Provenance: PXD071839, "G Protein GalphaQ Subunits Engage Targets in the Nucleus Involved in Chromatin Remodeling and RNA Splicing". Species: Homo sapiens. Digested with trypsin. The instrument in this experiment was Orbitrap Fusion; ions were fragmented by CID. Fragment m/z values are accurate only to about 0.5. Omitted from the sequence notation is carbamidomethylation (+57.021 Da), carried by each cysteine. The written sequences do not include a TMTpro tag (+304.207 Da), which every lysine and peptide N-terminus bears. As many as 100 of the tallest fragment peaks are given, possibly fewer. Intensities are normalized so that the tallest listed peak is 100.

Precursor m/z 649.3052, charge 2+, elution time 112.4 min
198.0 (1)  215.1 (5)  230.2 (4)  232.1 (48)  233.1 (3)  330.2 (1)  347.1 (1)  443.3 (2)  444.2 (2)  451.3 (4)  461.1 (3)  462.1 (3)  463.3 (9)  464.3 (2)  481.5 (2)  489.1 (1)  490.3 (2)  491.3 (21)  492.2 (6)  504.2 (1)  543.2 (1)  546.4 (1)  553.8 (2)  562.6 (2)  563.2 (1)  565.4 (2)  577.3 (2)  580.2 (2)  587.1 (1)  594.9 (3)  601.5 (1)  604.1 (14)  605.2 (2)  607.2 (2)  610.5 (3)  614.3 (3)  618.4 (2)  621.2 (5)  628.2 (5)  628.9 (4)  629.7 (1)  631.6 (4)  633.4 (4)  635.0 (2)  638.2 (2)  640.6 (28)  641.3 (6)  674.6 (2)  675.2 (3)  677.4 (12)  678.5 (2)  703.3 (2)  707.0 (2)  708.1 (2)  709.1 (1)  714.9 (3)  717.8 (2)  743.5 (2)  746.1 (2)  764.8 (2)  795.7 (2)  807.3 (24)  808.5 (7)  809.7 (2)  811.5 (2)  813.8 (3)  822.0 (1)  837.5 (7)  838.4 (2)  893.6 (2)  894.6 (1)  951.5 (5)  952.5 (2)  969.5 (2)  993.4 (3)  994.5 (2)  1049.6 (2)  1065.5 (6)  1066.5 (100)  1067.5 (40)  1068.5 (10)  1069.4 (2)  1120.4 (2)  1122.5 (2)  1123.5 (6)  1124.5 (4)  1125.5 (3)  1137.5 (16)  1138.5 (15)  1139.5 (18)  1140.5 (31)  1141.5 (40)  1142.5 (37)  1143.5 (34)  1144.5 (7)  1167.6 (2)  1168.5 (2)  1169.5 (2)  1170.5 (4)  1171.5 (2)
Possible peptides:
- WWCNDGR, very high, 99%
Molecular formula: C51[13C]7H81N15[15N]2O15S; Mass error: -2.8 ppm; Bonds covered: 6 of 6; Taxon: Gallus gallus; Observed mass: 1296.596 Da; Residues the ladder does not order: none
Explained peaks: 215.1 (y2-NH3), 232.1 (y2), 443.3 (y4-H2O), 461.1 (y4), 463.3 (a1), 491.3 (b1), 492.2 (b1 M+1), 621.2 (y5), 640.6 (p-H2O²⁺), 677.4 (b2), 678.5 (b2 M+1), 807.3 (y6), 808.5 (y6 M+1), 837.5 (b3), 838.4 (b3 M+1), 951.5 (b4), 952.5 (b4 M+1), 1066.5 (b5), 1067.5 (b5 M+1), 1123.5 (b6), 1124.5 (b6 M+1)